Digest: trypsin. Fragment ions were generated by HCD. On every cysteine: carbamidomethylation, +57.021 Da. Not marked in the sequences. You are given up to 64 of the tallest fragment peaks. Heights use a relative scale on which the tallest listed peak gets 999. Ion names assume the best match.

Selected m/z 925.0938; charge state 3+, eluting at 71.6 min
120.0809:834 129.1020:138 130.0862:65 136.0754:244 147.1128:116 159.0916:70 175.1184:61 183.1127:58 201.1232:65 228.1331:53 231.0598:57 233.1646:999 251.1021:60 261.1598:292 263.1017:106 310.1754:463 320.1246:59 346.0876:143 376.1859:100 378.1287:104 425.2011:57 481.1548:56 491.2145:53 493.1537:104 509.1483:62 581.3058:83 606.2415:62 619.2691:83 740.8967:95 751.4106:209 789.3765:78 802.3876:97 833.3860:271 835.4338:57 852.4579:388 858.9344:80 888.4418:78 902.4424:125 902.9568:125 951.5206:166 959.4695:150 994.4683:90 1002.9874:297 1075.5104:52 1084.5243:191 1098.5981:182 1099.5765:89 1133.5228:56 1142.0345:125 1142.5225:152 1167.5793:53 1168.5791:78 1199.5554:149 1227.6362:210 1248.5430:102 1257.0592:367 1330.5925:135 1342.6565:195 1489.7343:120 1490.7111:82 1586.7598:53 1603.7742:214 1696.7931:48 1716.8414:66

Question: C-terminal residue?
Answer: K, lysine.

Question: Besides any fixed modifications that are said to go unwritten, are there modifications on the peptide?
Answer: No modification to report.

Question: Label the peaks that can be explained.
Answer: 147.1128: y1 | 310.1754: y2 | 425.2011: y3 | 581.3058: y4 | 751.4106: y6 | 852.4579: y7 | 951.5206: y8 | 1098.5981: y9 | 1227.6362: y10 | 1342.6565: y11 | 1489.7343: y12 | 1603.7742: y13 | 802.3876: y13++ | 1716.8414: y14 | 858.9344: y14++ | 902.4424: y15++ | 959.4695: y16++ | 1002.9874: y17++ | 1084.5243: y18++ | 1142.0345: y19++ | 1199.5554: y20++ | 1257.0592: y21++ | 1330.5925: y22++ | 261.1598: b2 | 376.1859: b3 | 491.2145: b4 | 606.2415: b5 | 129.1020: y1-H2O | 130.0862: y1-NH3 | 835.4338: y7-NH3 | 1586.7598: y13-NH3 | 994.4683: y17-NH3++ | 1075.5104: y18-H2O++ | 1133.5228: y19-NH3++ | 1248.5430: y21-NH3++ | 233.1646: a2 | 183.1127: internal SL-H2O | 201.1232: internal SL | 228.1331: internal LN | 231.0598: internal DD | 251.1021: internal YS | 263.1017: internal FD | 346.0876: internal DDD | 378.1287: internal FDD | 481.1548: internal DDYS | 493.1537: internal FDDD | 509.1483: internal DDDY | 120.0809: imm F | 136.0754: imm Y

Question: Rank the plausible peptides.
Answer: IFDDDYSNSLNFDEFVTGLRDYK, probability 0.99